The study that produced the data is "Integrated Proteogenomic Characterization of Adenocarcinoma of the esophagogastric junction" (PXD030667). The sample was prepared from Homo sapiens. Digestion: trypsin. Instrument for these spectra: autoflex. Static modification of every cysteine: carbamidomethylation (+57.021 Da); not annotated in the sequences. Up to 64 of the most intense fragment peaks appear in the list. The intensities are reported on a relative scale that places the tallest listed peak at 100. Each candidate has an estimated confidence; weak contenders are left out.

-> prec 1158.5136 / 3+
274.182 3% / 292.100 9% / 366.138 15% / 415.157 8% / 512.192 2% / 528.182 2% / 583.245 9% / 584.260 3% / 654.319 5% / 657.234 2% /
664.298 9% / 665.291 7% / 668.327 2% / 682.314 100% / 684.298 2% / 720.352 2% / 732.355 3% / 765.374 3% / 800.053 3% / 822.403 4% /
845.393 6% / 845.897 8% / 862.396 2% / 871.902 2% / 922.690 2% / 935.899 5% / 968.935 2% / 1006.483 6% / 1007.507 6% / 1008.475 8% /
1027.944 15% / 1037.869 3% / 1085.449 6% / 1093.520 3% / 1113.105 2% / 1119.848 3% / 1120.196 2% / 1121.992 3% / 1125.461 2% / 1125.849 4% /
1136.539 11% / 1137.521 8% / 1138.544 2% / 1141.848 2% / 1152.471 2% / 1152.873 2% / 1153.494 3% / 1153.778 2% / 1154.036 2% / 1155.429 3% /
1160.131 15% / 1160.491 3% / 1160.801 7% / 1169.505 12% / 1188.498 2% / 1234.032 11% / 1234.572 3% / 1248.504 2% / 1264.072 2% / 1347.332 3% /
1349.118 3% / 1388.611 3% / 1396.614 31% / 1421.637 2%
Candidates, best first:
* GGQGDPAVPTQQPADPST(ph)PEQQNSPSGSEQFVR, probability 0.80
* GGQGDPAVPTQQPADPS(ph)TPEQQNSPSGSEQFVR, probability 0.10
The peaks do not settle the modification site.
Source protein: Zinc finger protein 185 (ZNF185, O15231) | Protein positions: 496-528 | Observed mass: 3472.519 Da
Assignments (first sequence):
274.182: y_2
765.374: y_6
822.403: y_7
1006.483: y_9
1093.520: y_10
668.327: y_12++
732.355: y_13++
845.393: y_15++
935.899: y_16++
1027.944: y_18++
1085.449: y_19++
1169.505: y_21++
1396.614: y_25++
415.157: b_5
583.245: b_7
682.314: b_8
1008.475: b_11
1136.539: b_12
1160.491: y_21-H2O++
664.298: b_8-H2O
665.291: b_8-NH3
862.396: b_10-H2O
654.319: a_8
1125.849: precursor-H3PO4+++
684.298: int(PEQQNS)
845.897: y_15++ isotope